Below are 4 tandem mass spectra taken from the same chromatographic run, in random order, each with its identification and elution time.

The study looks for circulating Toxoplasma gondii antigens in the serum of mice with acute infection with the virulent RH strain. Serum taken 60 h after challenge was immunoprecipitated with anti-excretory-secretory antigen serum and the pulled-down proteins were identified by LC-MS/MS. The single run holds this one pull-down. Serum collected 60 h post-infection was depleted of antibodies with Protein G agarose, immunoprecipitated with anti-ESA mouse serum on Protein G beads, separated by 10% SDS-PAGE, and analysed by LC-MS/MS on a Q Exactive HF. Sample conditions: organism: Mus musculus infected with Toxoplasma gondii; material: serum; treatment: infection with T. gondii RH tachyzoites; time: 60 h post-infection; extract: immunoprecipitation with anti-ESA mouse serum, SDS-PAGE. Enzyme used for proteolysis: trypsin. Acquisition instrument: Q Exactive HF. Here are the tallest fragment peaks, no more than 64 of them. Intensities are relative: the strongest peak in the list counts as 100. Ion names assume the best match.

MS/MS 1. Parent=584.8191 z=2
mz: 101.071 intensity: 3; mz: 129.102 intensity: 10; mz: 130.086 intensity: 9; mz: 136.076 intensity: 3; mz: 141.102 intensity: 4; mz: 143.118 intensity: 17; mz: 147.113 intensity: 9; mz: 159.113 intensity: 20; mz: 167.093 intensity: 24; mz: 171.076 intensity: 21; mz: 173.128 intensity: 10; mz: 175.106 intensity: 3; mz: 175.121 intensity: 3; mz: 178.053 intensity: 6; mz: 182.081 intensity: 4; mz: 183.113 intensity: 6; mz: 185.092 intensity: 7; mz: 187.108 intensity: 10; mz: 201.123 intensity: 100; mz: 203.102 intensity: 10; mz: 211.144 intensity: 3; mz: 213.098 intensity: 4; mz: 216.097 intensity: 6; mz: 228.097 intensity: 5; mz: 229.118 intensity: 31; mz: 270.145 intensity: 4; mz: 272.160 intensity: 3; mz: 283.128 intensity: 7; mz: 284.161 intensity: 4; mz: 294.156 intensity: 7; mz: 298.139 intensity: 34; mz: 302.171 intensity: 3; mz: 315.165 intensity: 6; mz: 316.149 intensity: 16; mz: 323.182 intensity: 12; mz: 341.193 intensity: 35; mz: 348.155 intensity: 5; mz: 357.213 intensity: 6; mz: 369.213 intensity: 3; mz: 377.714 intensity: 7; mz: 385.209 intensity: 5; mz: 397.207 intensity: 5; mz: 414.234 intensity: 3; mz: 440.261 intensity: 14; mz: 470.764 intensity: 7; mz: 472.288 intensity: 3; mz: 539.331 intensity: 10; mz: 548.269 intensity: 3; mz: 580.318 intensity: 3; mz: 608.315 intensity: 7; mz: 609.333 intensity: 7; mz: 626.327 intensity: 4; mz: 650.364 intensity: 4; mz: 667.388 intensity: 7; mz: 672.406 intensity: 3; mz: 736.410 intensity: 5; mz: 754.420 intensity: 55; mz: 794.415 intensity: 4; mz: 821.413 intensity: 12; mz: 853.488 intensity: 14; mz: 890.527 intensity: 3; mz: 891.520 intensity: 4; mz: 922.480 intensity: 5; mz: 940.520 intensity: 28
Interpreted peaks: imm Q (101.071), y1-H2O (129.102), y1-NH3 (130.086), y1 (147.113), int. SV-CO (159.113), int. SV (187.108), a2 (201.123), int. SQ (216.097), b2 (229.118), int. VH[+57.0215] (294.156), b3-H2O (298.139), int. VSQ (315.165), b3 (316.149), y2-H2O (323.182), y2 (341.193), y6(2+) (377.714), b4-H2O (397.207), int. VSQV (414.234), y3 (440.261), y8(2+) (470.764), y4 (539.331), y5-NH3 (650.364), y5 (667.388), y6-H2O (736.410), y6 (754.420), y7 (853.488), y8 (940.520)
Best match: DLSVSQVVH[+57.0215]K - probable
tR = 16.5 min

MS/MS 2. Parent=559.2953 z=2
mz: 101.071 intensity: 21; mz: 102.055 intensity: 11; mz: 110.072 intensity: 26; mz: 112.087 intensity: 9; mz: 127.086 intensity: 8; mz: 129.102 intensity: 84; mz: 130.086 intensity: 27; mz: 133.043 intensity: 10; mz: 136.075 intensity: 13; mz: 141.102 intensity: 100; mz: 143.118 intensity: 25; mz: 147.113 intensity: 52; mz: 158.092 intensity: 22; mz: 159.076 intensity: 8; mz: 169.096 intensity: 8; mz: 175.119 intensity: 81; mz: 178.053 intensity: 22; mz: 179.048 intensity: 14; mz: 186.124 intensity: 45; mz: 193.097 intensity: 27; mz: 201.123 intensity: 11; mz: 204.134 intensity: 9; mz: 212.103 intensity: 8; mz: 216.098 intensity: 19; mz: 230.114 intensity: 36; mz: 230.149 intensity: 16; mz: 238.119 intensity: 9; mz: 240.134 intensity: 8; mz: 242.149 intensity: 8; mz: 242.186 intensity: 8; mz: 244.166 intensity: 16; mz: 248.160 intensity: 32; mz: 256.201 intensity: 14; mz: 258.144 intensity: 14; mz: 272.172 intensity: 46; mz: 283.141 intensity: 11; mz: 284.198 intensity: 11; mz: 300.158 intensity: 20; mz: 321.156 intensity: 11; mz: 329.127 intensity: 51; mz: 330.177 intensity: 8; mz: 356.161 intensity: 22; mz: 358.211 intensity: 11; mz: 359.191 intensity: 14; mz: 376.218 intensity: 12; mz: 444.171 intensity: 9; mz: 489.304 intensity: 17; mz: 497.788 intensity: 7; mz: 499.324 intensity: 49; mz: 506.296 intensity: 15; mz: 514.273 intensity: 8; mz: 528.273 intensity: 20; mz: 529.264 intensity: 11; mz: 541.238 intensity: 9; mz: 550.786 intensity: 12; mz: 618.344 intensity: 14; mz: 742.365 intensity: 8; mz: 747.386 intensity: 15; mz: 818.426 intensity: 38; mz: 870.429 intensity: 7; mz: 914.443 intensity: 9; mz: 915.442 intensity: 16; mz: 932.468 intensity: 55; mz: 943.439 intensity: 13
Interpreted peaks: imm Q (101.071), imm E (102.055), y1-H2O (129.102), y1-NH3 (130.086), y1 (147.113), b1 (186.124), y2-H2O (230.149), y2 (248.160), a2 (272.172), b2-NH3 (283.141), y3-H2O (358.211), y3-NH3 (359.191), y3 (376.218), int. NAEE (444.171), y4 (489.304), precursor-NH3(2+) (550.786), y5 (618.344), b6 (742.365), y6 (747.386), y7 (818.426), b7 (870.429), y8-NH3 (915.442), y8 (932.468)
Best match: [+57.0215]-KNAEELQTK - probable
tR = 11.3 min

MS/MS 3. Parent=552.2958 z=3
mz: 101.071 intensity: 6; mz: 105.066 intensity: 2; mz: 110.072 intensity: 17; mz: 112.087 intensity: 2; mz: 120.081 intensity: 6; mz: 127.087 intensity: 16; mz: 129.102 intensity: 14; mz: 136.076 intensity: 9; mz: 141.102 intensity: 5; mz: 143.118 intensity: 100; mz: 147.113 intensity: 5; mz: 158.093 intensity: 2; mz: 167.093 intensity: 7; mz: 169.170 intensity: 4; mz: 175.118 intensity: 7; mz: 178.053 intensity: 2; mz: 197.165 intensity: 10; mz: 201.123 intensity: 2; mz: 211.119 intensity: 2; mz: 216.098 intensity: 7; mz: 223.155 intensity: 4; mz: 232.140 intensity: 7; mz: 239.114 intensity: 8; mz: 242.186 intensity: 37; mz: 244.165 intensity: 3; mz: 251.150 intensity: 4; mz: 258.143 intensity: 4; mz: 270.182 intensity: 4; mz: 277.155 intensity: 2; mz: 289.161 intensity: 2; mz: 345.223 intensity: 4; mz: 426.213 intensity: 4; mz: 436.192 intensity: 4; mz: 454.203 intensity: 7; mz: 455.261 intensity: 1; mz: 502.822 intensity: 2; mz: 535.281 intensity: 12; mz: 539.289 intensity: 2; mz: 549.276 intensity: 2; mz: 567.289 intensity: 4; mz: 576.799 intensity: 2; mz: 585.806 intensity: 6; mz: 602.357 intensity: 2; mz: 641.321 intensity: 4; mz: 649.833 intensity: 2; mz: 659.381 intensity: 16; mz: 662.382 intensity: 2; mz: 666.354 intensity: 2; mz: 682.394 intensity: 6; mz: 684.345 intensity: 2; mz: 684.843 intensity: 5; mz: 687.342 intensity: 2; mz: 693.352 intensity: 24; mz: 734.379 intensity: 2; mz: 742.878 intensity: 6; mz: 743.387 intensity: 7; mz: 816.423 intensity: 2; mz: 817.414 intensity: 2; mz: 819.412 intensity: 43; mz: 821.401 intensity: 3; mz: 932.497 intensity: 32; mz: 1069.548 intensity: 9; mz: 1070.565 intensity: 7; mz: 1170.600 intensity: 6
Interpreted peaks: imm Q (101.071), imm H (110.072), imm R-NH3 (112.087), a1 (143.118), y1-NH3 (158.093), y1 (175.118), int. SI (201.123), int. TH-CO (211.119), int. SQ (216.098), int. HL-CO (223.155), y2 (232.140), int. TH (239.114), a2 (242.186), int. HL (251.150), int. GSI (258.143), b2 (270.182), y3 (345.223), int. SQTH (454.203), y10(2+) (535.281), y11-H2O(2+) (576.799), y11(2+) (585.806), y6 (602.357), y12-NH3(2+) (641.321), y12(2+) (649.833), y7 (659.381), y13-H2O(2+) (684.345), y13-NH3(2+) (684.843), y13(2+) (693.352), y14-NH3(2+) (734.379), y14(2+) (742.878), y8 (819.412), y9 (932.497), y10 (1069.548), y11 (1170.600)
Best match: [+57.0215]-LVSQTHLC[+57.0215]GGSIIGR - probable
tR = 17.2 min

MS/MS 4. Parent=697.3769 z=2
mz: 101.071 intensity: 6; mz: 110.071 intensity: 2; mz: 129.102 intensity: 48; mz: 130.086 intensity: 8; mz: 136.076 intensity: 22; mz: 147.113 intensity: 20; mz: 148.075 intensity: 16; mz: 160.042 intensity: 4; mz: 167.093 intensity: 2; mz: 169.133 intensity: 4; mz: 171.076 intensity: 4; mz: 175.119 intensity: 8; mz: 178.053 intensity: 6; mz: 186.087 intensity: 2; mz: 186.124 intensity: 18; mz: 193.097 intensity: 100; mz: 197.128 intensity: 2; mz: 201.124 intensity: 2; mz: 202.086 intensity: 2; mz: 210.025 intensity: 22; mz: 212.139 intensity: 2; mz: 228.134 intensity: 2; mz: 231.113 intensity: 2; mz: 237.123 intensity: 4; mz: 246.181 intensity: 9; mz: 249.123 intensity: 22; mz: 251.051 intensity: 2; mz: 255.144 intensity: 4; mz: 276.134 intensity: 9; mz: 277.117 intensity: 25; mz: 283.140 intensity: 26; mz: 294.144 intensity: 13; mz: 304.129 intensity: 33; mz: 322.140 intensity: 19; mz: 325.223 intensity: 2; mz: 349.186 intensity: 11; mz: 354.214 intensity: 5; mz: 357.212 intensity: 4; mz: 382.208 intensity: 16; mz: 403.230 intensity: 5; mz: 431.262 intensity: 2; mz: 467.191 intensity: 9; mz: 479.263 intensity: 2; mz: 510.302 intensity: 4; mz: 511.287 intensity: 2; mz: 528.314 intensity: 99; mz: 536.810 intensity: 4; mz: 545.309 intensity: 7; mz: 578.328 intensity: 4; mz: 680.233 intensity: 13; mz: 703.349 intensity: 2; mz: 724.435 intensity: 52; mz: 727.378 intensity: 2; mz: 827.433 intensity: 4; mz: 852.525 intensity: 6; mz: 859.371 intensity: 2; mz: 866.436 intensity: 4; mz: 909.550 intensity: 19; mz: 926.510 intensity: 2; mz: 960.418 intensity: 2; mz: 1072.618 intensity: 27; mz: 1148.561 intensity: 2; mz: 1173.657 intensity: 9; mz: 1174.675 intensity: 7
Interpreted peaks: imm Q (101.071), y1-H2O (129.102), y1-NH3 (130.086), imm Y (136.076), y1 (147.113), int. PV-CO (169.133), int. GQ (186.087), int. GK (186.124), a1 (193.097), int. PV (197.128), int. QV (228.134), y2 (246.181), int. PGQ (283.140), a2 (294.144), b2-H2O (304.129), b2 (322.140), int. KPV (325.223), int. YGK (349.186), y3-NH3 (357.212), int. VPGQ (382.208), y4 (431.262), b3-H2O (467.191), int. PVPGQ (479.263), y5-NH3 (511.287), y5 (528.314), y10(2+) (536.810), y11-H2O(2+) (578.328), y7 (724.435), y8 (852.525), b7 (866.436), y9 (909.550), y10 (1072.618), b10 (1148.561), y11 (1173.657)
Best match: [+57.0215]-YTYGKPVPGQVK - probable
tR = 14.4 min